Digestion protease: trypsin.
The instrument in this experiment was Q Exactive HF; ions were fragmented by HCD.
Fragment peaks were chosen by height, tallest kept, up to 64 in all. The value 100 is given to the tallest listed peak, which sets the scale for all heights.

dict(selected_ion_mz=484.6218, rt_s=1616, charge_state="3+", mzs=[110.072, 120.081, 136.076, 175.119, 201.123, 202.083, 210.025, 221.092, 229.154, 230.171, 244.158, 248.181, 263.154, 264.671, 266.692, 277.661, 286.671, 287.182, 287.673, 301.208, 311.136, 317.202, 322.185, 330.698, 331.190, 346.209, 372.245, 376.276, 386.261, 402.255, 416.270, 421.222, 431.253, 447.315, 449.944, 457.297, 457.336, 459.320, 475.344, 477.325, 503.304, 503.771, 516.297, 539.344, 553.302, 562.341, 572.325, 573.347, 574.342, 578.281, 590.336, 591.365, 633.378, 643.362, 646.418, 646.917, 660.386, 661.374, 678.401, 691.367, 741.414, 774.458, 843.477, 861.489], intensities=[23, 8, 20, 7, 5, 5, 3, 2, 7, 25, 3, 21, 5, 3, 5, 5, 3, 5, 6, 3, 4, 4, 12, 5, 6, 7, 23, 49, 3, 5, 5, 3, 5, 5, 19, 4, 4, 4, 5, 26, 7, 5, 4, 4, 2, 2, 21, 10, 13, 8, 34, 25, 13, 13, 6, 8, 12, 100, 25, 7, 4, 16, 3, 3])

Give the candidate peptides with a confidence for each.
[+229.1629]-SVSSALSNTK[+229.1629]
Est. probability: 99%

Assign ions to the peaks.
  201.123 LS internal
  202.083 SN internal
  230.171 tag ion
  287.182 y3-H2O++
  287.673 y3-NH3++
  317.202 b1
  330.698 y4-H2O++
  331.190 y4-NH3++
  376.276 y1
  416.270 b2
  459.320 y2-H2O
  477.325 y2
  503.304 b3
  562.341 a4
  572.325 b4-H2O
  574.342 y3-NH3
  590.336 b4
  591.365 y3
  633.378 a5
  643.362 b5-H2O
  660.386 y4-H2O
  661.374 b5
  678.401 y4
  774.458 b6
  843.477 b7-H2O
  861.489 b7

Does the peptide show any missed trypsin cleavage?
It has none.

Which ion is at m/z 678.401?
Ion y4 is the peak at m/z 678.401: the last 4 residues (SNTK), charge 1+.

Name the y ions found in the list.
y1, y2, y3 and y4.